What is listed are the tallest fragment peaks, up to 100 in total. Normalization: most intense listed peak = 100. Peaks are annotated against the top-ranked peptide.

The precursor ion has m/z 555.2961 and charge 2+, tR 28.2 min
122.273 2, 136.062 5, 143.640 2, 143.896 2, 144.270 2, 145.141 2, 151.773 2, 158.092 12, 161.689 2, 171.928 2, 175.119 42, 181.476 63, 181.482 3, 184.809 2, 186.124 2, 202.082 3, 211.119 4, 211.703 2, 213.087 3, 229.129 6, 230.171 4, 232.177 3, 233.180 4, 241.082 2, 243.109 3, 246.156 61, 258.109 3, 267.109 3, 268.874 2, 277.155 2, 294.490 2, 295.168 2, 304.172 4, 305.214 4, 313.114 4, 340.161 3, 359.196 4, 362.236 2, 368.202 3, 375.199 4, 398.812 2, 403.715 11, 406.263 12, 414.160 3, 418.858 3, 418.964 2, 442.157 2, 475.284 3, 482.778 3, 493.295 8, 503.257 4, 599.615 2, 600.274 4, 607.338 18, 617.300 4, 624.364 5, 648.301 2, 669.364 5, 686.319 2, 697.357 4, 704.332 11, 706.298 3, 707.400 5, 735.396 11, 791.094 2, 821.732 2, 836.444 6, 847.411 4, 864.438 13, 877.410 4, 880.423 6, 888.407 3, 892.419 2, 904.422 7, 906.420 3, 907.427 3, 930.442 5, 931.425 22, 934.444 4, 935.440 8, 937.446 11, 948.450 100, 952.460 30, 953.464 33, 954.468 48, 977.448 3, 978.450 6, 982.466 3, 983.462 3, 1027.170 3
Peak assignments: 158.092 = y1-NH3+, 175.119 = y1+, 229.129 = y2-NH3+, 246.156 = y2+, 305.214 = cleaved tag, 375.199 = y3+, 406.263 = b1+, 475.284 = b2-H2O+, 493.295 = b2+, 503.257 = y4+, 600.274 = y5-NH3+, 607.338 = b3+, 617.300 = y5+, 686.319 = y6-H2O+, 704.332 = y6+, 707.400 = a4+, 735.396 = b4+, 836.444 = a5+, 847.411 = b5-NH3+, 864.438 = b5+
Assignment: (tmtpro)-TSNQEAR (confidence 99%)
Modified residues: a TMTpro tag on the N-terminus
Elemental formula: C38[13C]7H77N13[15N]2O17
Calculated monoisotopic mass: 1108.5797 Da
Precursor mass error: -1.9 ppm
Intensity explained: 31%
Bonds covered: 6 of 6
Precursor neutral mass: 1108.578 Da

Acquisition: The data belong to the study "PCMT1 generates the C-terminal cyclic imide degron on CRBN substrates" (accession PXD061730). Species listed for the study: Homo sapiens and Mus musculus. The sample: run type: fraction series; material: hippocampus; tmt channels: wild type and Crbn knockout mice (4 each); fraction: 4. Proteins were proteolysed with trypsin. Instrument: Orbitrap Eclipse (fragmentation by HCD).